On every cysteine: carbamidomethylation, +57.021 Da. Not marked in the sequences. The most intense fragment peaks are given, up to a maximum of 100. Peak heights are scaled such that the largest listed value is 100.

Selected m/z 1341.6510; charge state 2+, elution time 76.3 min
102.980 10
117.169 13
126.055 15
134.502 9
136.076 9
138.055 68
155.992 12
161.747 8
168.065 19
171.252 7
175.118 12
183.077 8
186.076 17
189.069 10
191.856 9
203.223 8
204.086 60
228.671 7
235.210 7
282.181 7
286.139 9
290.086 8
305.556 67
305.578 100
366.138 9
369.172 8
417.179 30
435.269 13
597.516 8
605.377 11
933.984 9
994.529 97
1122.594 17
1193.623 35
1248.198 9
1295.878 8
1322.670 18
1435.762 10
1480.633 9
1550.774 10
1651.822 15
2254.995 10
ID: GMLDIGDESLTDLEAQPYEAVFLR
Conf.: 0.99
Monoisotopic mass: 2681.2894 Da; Error: -0.7 ppm; Cleavages seen: 12 of 23; Source protein: Endoplasmic reticulum protein SC65 (P3h4, Q8K2B0); Position in protein: 193-216; Taxon: Mus musculus; Neutral mass: 2681.287 Da
Interpreted peaks:
mz,ion
175.118,y1
435.269,y3
605.377,y5
994.529,y8
1122.594,y9
1193.623,y10
1322.670,y11
1435.762,y12
1550.774,y13
1651.822,y14
189.069,b2
417.179,b4
286.139,int DIG
136.076,immonium Y

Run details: Sampled organism(s): Mus musculus. The sample: treatment: pulsed SILAC heavy lysine diet. Cleavage enzyme: trypsin. Fragmentation = HCD.